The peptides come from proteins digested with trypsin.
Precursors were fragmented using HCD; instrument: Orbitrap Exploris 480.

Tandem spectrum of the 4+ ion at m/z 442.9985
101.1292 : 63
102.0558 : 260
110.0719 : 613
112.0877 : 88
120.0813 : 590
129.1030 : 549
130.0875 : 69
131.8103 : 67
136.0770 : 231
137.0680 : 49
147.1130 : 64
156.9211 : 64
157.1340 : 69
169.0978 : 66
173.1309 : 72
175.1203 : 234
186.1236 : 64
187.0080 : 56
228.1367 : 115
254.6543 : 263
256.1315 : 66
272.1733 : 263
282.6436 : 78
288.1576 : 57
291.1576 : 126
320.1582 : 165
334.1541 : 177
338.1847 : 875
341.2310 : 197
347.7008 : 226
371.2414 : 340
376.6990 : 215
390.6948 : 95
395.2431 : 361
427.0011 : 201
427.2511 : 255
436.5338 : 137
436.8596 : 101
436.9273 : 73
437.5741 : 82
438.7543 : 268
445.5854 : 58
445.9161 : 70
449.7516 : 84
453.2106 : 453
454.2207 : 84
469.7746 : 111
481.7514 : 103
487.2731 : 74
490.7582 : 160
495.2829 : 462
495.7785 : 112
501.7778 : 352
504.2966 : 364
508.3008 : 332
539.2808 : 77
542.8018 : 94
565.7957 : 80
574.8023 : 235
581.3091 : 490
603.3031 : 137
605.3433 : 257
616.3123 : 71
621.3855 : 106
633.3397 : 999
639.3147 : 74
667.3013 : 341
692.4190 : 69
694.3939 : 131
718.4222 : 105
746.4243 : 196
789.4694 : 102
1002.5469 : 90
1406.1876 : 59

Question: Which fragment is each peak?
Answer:
102.0558 a_1
110.0719 H immonium
112.0877 R-NH3 immonium
175.1203 y_1
186.1236 y_3(2+)
254.6543 y_4(2+)
256.1315 internal SPA
272.1733 y_2
334.1541 b_5(2+)
371.2414 y_3
390.6948 b_6(2+)
395.2431 y_7(2+)
427.0011 prec-CH4SO(4+)
427.2511 prec-CH4SO(4+) 13C
438.7543 y_8(2+)
481.7514 b_8-H2O(2+)
490.7582 b_8(2+)
495.2829 y_13(3+)
508.3008 y_4
539.2808 b_9(2+)
565.7957 b_10-H2O(2+)
574.8023 b_10(2+)
603.3031 b_5-CH4SO
621.3855 y_5
667.3013 b_5
692.4190 y_6
789.4694 y_7

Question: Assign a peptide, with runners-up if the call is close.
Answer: ERPM(ox)HILSPAIHVPR
Posterior probability: 0.99
Probably mixed in: RLAYEIKDYR [z=3] - y_2 338.1847, b_3 341.2310, y_3 453.2106, b_4 504.2966, y_4 581.3091, b_5 633.3397, y_5 694.3939, b_6 746.4243